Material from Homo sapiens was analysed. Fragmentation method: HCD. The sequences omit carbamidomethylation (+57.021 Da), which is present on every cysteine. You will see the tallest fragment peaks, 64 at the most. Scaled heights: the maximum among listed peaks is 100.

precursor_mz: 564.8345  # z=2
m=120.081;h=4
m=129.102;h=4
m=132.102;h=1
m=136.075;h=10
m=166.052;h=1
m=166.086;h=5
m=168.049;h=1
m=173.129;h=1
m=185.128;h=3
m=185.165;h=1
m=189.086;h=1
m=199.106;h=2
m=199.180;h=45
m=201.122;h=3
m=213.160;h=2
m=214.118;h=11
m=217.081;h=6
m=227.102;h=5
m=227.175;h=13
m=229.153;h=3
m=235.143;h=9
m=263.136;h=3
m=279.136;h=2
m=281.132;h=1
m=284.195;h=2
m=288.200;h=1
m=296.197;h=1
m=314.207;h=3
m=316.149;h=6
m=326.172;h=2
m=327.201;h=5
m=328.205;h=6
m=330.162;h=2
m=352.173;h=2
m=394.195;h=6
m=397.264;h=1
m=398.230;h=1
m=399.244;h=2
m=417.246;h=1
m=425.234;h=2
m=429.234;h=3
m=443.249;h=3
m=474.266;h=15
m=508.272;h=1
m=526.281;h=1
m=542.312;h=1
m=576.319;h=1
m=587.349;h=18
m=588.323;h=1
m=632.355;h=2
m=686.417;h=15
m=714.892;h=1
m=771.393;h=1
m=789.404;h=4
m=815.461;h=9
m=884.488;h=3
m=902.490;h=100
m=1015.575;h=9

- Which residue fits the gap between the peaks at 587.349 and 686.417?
  The residue mass of valine (V) is 99.068, which matches the gap of 99.068.

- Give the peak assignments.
  y1 +L: 132.102
y2 +R: 288.200
y3 +E: 417.246
y4 +G: 474.266
y5 +I: 587.349
y6 +V: 686.417
y7 +E: 815.461
y8 +S: 902.490
y9 +I: 1015.575
b2 +LI: 227.175
b3 +S: 314.207
b4 +E: 443.249
b5 +V: 542.312
y8-H2O: 884.488
b3-H2O: 296.197
b4-H2O: 425.234
a2: 199.180
int(IS-CO): 173.129
int(VI-CO): 185.165
int(SE-CO): 189.086
int(IS): 201.122
int(VI): 213.160
int(SE): 217.081
int(SEV): 316.149
int(ISE): 330.162
int(ISEV): 429.234

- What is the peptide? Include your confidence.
  LISEVIGERL [0.99]